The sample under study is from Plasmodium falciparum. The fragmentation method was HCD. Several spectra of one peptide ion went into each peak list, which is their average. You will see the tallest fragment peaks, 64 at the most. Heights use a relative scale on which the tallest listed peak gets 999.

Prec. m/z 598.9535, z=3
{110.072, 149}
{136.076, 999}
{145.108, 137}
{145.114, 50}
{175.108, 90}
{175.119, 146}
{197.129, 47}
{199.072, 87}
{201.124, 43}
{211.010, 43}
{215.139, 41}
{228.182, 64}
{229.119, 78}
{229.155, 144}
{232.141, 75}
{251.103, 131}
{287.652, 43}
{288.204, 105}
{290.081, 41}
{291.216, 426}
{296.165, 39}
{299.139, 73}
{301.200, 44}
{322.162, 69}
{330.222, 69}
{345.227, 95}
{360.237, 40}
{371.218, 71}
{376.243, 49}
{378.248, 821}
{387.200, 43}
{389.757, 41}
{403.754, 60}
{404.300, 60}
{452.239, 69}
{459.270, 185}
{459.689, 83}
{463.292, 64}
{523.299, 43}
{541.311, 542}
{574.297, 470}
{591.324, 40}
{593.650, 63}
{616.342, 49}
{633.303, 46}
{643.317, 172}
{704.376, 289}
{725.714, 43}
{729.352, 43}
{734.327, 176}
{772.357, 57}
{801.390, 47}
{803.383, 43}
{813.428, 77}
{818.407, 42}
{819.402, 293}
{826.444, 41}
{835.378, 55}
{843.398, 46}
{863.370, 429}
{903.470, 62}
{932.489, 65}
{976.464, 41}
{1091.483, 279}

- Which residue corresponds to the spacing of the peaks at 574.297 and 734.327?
  Gap: 160.030 | Match: cysteine (C) with carbamidomethylation | Residue mass: 160.031

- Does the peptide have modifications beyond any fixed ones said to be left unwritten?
  Yes, report an iTRAQ 4-plex tag on the N-terminus, carbamidomethylation on C5 and an iTRAQ 4-plex tag on K12.

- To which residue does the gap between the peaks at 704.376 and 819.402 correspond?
  The gap comes to 115.026. The residue that fits is aspartate (D), residue mass 115.027.

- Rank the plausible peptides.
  {"[+144.1021]-SINDC[+57.0215]ELDYYSK[+144.1021]": "firm, 99%"}

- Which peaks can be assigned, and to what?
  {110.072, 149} ?
{136.076, 999} imm Y
{145.108, 137} cleaved tag
{145.114, 50} ?
{175.108, 90} ?
{175.119, 146} ?
{197.129, 47} ?
{199.072, 87} ?
{201.124, 43} int LD-CO
{211.010, 43} ?
{215.139, 41} ?
{228.182, 64} ?
{229.119, 78} int LD
{229.155, 144} ?
{232.141, 75} b1
{251.103, 131} int YS
{287.652, 43} ?
{288.204, 105} ?
{290.081, 41} int C[+57.0215]E
{291.216, 426} y1
{296.165, 39} ?
{299.139, 73} ?
{301.200, 44} ?
{322.162, 69} ?
{330.222, 69} ?
{345.227, 95} b2
{360.237, 40} y2-H2O
{371.218, 71} ?
{376.243, 49} ?
{378.248, 821} y2
{387.200, 43} ?
{389.757, 41} ?
{403.754, 60} ?
{404.300, 60} ?
{452.239, 69} ?
{459.270, 185} b3
{459.689, 83} ?
{463.292, 64} ?
{523.299, 43} y3-H2O
{541.311, 542} y3
{574.297, 470} b4
{591.324, 40} ?
{593.650, 63} ?
{616.342, 49} ?
{633.303, 46} ?
{643.317, 172} ?
{704.376, 289} y4
{725.714, 43} ?
{729.352, 43} ?
{734.327, 176} b5
{772.357, 57} ?
{801.390, 47} y5-H2O
{803.383, 43} ?
{813.428, 77} ?
{818.407, 42} ?
{819.402, 293} y5
{826.444, 41} ?
{835.378, 55} a6
{843.398, 46} ?
{863.370, 429} b6
{903.470, 62} ?
{932.489, 65} y6
{976.464, 41} b7
{1091.483, 279} b8

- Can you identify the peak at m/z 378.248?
  The peak at m/z 378.248 is the ion y2, which here means the last 2 residues (SK), charge 1+.

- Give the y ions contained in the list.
  y1, y2, y3, y4, y5 and y6.

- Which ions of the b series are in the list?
  b1, b2, b3, b4, b5, b6, b7 and b8.